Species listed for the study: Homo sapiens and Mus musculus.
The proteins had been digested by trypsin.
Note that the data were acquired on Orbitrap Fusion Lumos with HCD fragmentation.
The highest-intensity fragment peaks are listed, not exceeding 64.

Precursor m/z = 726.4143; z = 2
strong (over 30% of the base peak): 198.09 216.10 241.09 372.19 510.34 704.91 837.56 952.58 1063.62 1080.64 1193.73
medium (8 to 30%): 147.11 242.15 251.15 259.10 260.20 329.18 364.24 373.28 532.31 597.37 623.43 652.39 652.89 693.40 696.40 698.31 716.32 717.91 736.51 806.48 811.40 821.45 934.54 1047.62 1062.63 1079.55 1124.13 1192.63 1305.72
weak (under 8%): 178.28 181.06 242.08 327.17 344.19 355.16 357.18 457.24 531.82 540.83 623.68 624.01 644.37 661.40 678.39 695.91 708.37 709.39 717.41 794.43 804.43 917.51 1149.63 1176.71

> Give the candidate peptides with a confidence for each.
(carb)-SQLQDTLIHLIK (confidence 0.85); else another sequence or form (confidence 0.15)

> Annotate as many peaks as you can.
y1 (147.11); b2-H2O (241.09); b2-NH3 (242.08); internal QL (242.15); internal IH (251.15); b2 (259.10); y2 (260.20); a3 (344.19); b3-NH3 (355.16); internal LQD (357.18); internal LIH (364.24); b3 (372.19); y3 (373.28); y4 (510.34); y9-H2O^2 (531.82); y9-NH3^2 (532.31); y9^2 (540.83); y10^2 (597.37); y5 (623.43); y11-H2O^2 (652.39); y11-NH3^2 (652.89); y11^2 (661.40); b6-H2O (698.31); b6 (716.32); precursor-H2O^2 (717.41); precursor-NH3^2 (717.91); y6 (736.51); b7-H2O (811.40); y7 (837.56); y8 (952.58); y9-H2O (1062.63); y9-NH3 (1063.62); b9 (1079.55); y9 (1080.64); y10-NH3 (1176.71); b10 (1192.63); y10 (1193.73); b11 (1305.72)

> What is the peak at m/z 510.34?
Peak at m/z 510.34, assigned y4: the last 4 residues (HLIK), charge 1+.

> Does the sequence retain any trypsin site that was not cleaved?
It has none.